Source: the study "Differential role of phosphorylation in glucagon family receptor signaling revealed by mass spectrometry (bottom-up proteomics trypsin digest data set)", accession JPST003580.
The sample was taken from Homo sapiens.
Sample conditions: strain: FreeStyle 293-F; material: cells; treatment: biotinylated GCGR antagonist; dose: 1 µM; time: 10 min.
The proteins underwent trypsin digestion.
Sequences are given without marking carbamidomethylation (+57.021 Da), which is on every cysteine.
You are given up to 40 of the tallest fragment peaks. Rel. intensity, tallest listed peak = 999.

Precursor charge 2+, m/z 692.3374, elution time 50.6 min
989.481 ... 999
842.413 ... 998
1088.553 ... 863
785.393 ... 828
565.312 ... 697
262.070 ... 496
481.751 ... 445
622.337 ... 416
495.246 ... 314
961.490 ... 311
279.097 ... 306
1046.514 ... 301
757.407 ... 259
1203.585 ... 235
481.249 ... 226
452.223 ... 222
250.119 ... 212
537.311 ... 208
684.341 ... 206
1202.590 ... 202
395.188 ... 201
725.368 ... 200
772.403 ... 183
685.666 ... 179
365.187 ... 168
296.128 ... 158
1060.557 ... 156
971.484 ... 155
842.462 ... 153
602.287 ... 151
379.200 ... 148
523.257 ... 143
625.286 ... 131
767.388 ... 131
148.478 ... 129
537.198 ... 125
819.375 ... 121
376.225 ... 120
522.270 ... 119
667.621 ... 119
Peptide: VAGHSLGYGFVNY
Probability: 99%
Calculated monoisotopic mass: 1382.6619 Da; Intensity explained: 66%; Observed mass: 1382.660 Da; Cleavage: one end was not made by the enzyme; Order not shown by the fragments: V1-H4
What each peak is: 279.097 y(2)-NH3 | 296.128 y(2) | 365.187 b(4) | 395.188 y(3) | 452.223 b(5) | 495.246 b(10)++ | 537.311 a(6) | 565.312 b(6) | 622.337 b(7) | 767.388 b(8)-H2O | 785.393 b(8) | 819.375 y(7) | 842.413 b(9) | 961.490 a(10) | 971.484 b(10)-H2O | 989.481 b(10) | 1060.557 a(11) | 1088.553 b(11) | 1202.590 b(12) | 1203.585 b(12) isotope